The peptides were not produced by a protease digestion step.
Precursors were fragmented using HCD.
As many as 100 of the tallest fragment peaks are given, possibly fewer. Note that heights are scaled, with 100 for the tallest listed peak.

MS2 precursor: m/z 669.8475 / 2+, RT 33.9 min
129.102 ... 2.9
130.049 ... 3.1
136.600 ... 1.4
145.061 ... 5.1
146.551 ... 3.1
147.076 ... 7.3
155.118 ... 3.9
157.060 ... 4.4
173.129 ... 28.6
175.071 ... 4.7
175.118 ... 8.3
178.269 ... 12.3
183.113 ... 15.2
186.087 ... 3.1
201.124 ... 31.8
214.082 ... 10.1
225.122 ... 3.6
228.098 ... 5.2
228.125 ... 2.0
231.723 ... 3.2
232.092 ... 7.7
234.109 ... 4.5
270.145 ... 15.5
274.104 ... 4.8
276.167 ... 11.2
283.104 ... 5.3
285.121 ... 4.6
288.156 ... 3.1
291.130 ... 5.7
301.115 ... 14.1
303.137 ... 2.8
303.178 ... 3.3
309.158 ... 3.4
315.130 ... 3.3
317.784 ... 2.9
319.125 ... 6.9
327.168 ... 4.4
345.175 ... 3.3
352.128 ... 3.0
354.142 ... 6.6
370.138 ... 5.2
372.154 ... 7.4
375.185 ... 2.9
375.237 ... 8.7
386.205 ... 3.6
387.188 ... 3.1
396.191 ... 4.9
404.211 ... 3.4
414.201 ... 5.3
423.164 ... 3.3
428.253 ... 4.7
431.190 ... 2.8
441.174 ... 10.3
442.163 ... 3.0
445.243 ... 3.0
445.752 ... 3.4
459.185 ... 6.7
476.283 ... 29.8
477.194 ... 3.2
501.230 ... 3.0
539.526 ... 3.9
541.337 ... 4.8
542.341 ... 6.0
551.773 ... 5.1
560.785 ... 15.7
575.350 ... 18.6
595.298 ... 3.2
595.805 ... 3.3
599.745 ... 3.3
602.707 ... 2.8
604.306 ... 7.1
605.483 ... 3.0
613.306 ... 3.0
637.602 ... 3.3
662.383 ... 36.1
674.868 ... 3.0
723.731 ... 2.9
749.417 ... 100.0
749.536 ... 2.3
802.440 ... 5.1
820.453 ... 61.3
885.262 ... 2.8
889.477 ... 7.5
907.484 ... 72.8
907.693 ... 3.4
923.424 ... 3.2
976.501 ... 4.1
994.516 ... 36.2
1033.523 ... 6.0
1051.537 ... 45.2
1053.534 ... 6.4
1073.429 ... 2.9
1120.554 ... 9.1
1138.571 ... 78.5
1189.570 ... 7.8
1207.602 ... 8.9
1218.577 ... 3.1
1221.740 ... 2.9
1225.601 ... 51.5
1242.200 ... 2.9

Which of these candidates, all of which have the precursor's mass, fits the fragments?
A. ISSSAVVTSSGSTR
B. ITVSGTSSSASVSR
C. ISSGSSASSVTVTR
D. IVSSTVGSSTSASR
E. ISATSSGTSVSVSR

Answer: C

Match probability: 99%
Matched peaks: y1+ = 175.118 | y2+ = 276.167 | y3+ = 375.237 | y4+ = 476.283 | y5+ = 575.350 | y6+ = 662.383 | y7+ = 749.417 | y8+ = 820.453 | y9+ = 907.484 | y10+ = 994.516 | y11+ = 1051.537 | y12+ = 1138.571 | y13+ = 1225.601 | y13++ = 613.306 | b2+ = 201.124 | b3+ = 288.156 | b4+ = 345.175 | y8-H2O+ = 802.440 | y9-H2O+ = 889.477 | y9-H2O++ = 445.243 | y10-H2O+ = 976.501 | y11-H2O+ = 1033.523 | y12-H2O+ = 1120.554 | y12-H2O++ = 560.785 | y13-H2O+ = 1207.602 | b2-H2O+ = 183.113 | b3-H2O+ = 270.145 | b4-H2O+ = 327.168 | b5-H2O+ = 414.201 | b6-H2O+ = 501.230 | a2+ = 173.129 | SG internal = 145.061 | SS-CO internal = 147.076 | SS-H2O internal = 157.060 | SS internal = 175.071 | SSG-H2O internal = 214.082 | SSG internal = 232.092 | SSGS internal = 319.125 | SSVT internal = 375.185